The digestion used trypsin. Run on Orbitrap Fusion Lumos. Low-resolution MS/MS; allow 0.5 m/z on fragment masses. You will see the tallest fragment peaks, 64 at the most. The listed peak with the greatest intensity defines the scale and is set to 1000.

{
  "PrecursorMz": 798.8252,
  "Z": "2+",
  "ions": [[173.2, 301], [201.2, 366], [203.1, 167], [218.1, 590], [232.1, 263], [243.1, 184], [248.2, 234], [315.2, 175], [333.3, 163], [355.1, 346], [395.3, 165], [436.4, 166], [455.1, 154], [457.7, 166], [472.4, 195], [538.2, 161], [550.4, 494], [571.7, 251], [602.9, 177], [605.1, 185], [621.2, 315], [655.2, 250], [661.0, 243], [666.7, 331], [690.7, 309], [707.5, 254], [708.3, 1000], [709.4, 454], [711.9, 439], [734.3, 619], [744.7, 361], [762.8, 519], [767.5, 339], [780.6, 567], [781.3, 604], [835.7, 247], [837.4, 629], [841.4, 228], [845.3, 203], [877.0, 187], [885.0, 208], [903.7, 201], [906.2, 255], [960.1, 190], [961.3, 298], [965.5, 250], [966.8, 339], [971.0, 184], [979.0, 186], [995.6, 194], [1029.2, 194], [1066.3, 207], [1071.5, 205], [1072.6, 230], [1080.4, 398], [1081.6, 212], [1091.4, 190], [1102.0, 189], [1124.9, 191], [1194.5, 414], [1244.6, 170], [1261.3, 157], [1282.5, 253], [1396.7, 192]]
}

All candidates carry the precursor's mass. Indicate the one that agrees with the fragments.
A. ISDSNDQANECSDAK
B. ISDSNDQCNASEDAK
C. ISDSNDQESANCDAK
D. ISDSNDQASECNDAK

Which one? C, ISDSNDQESANCDAK. How many b and y ions does each candidate match? 8 for A, 9 for B, 13 for C and 9 for D.

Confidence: very high, 99%
Ion assignments: 708.3 (y7); 837.4 (y8); 218.1 (y2); 550.4 (y5); 709.4 (y7 13C); 1194.5 (y11); 1080.4 (y10); 201.2 (b2); 355.1 (y7 2+); 621.2 (y6); 173.2 (a2); 965.5 (y9); 1081.6 (y10 13C); 1396.7 (y13); 315.2 (y3-H2O); 436.4 (y4); 333.3 (y3)